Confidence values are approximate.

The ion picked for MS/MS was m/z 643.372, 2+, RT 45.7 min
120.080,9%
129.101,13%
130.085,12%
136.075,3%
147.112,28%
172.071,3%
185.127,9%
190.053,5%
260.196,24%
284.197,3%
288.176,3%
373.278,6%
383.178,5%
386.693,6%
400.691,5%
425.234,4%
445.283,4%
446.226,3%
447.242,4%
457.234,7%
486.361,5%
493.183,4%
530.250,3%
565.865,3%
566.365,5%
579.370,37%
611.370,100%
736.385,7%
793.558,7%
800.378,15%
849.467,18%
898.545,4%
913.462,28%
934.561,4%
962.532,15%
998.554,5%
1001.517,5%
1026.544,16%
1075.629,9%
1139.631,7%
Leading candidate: [Acetyl]-M[Oxidation]M[Oxidation]RPPIILLK
How sure: very strong
Competing matches: -
Molecular formula: C58H104N14O14S2; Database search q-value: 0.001; Protein: T-complex protein 1 subunit eta (cct-7, Q9TZS5); Position in protein: 1-10; Stretches of unproven order: M2-R3, P4-I6
Peak assignments: 129.101 = y1-H2O | 130.085 = y1-NH3 | 147.112 = y1 | 190.053 = b1 | 260.196 = y2 | 373.278 = y3 | 400.691 = b6++ | 457.234 = b7++ | 486.361 = y4 | 493.183 = b3 | 611.370 = prec-CH4SO++ | 793.558 = y7 | 800.378 = b6 | 849.467 = b7-CH4SO | 913.462 = b7 | 998.554 = a8 | 1026.544 = b8 | 1075.629 = b9-CH4SO | 1139.631 = b9

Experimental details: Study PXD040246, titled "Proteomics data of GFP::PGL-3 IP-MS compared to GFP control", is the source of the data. The sample is from Caenorhabditis elegans. Sample details: material: embryos; treatment: heat stress (26 °C); extract: GFP-Trap immunoprecipitation. Protein cleavage by trypsin. Spectra were acquired by HCD fragmentation; the instrument was Orbitrap Exploris 480.